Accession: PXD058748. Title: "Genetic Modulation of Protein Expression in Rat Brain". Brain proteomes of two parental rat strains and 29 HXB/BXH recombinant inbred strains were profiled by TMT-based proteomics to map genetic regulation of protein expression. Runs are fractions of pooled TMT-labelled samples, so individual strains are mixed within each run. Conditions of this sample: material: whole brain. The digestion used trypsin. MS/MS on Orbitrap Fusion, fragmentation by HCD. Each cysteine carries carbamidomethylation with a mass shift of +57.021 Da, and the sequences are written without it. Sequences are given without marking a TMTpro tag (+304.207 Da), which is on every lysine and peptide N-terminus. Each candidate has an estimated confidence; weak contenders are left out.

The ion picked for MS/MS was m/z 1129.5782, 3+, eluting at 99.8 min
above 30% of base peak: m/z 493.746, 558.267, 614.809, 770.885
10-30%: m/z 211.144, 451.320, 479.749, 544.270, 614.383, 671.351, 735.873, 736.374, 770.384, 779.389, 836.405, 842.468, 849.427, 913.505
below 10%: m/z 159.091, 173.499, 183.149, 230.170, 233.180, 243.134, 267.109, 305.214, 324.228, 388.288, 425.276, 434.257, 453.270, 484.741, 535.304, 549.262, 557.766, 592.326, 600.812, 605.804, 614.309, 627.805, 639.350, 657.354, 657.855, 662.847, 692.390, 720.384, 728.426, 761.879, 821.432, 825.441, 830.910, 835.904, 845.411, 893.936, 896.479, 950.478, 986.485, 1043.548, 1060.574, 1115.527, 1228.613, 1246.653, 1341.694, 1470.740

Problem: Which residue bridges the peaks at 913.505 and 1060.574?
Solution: That is a gap of 147.069, so it matches phenylalanine (F) (residue mass 147.068).

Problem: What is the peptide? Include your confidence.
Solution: {"ETGQEHELIESMPLLEWFANNYK": "99%"}

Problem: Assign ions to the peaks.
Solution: y1 at 451.320; y2 at 614.383; y3 at 728.426; y4 at 842.468; y5 at 913.505; y6 at 1060.574; y7 at 1246.653; b1 at 434.257; b2 at 535.304; b3 at 592.326; b4 at 720.384; b5 at 849.427; b6 at 986.485; b6(2+) at 493.746; b7 at 1115.527; b7(2+) at 558.267; b8 at 1228.613; b8(2+) at 614.809; b9 at 1341.694; b9(2+) at 671.351; b10 at 1470.740; b10(2+) at 735.873; b11(2+) at 779.389; y4-NH3 at 825.441; y5-NH3 at 896.479; y6-NH3 at 1043.548; y9-NH3(2+) at 736.374; y13-NH3(2+) at 950.478; b6-H2O(2+) at 484.741; b7-H2O(2+) at 549.262; b8-H2O(2+) at 605.804; b11-H2O(2+) at 770.384; b12-H2O(2+) at 835.904; a4 at 692.390; a5 at 821.432; internal PL-CO at 183.149; internal PL at 211.144; internal EL at 243.134; internal EH at 267.109; internal PLL at 324.228; internal PLLE at 453.270; internal PLLEW at 639.350; imm(W) at 159.091; intact tag at 305.214; b11-H2O(2+)+i at 770.885; b12-H2O(2+)+i at 836.405

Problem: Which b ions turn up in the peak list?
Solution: b1, b2, b3, b4, b5, b6, b7, b8, b9, b10 and b11.

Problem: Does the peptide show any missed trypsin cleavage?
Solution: It has none.